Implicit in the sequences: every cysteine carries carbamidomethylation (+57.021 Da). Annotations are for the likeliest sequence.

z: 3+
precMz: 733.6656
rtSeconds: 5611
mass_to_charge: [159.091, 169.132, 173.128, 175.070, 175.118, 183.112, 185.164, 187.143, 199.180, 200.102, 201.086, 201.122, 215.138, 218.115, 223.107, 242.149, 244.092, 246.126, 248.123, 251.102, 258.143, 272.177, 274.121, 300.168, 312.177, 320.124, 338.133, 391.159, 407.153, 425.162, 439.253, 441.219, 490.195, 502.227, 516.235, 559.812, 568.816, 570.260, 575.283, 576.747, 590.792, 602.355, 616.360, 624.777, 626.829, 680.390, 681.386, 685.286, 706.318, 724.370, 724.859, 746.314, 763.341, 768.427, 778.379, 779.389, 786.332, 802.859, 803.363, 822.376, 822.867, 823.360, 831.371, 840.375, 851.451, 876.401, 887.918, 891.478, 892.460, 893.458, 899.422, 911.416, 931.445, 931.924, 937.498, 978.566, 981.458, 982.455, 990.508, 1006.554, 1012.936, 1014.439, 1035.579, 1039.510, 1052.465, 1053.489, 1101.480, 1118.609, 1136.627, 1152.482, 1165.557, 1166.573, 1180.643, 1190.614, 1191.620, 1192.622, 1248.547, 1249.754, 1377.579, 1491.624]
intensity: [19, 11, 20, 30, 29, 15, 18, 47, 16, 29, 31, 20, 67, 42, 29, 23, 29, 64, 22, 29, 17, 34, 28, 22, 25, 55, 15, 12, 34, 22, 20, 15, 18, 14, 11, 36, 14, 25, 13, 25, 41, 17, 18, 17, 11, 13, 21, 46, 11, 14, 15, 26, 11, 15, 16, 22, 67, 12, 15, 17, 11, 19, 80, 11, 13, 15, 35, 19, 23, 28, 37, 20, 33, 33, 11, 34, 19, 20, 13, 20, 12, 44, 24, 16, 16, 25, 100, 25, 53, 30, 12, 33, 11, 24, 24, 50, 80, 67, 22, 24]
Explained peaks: [(175.118, "y1 +R"), (312.177, "y2 +H"), (441.219, "y3 +E"), (570.260, "y4 +E"), (685.286, "y5 +D"), (786.332, "y6 +T"), (899.422, "y7 +L"), (1014.439, "y8 +D"), (1101.480, "y9 +S"), (1248.547, "y10 +F"), (624.777, "y10^2"), (1377.579, "y11 +E"), (1491.624, "y12 +N"), (746.314, "y12^2"), (802.859, "y13^2 +L"), (831.371, "y14^2 +G"), (887.918, "y15^2 +L"), (175.070, "b2 +SS"), (338.133, "b3 +Y"), (425.162, "b4 +S"), (1012.936, "b18^2"), (822.376, "y14-H2O^2"), (822.867, "y14-NH3^2"), (320.124, "b3-H2O"), (407.153, "b4-H2O"), (258.143, "int. SLG"), (391.159, "int. NEF"), (803.363, "y13^2 13C")]
Proposed peptides: {"SSYSLGLNEFSDLTDEEHR": "near certain"}
Precursor error: -0.6 ppm; Protein: Protein CTLA-2-beta (I79_023037, G3IGW0); Location: 58-76; Precursor neutral mass: 2197.975 Da; Order not fixed by the main ion series: none

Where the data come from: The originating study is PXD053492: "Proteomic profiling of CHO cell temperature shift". The sample comes from Cricetulus griseus. Recorded for this sample: strain: CHO-K1 (monoclonal antibody producing); material: cells; medium: SFM-II; treatment: temperature shift to 31 °C. The digest was prepared with trypsin. The spectra come from Orbitrap Eclipse, and fragmentation was by HCD.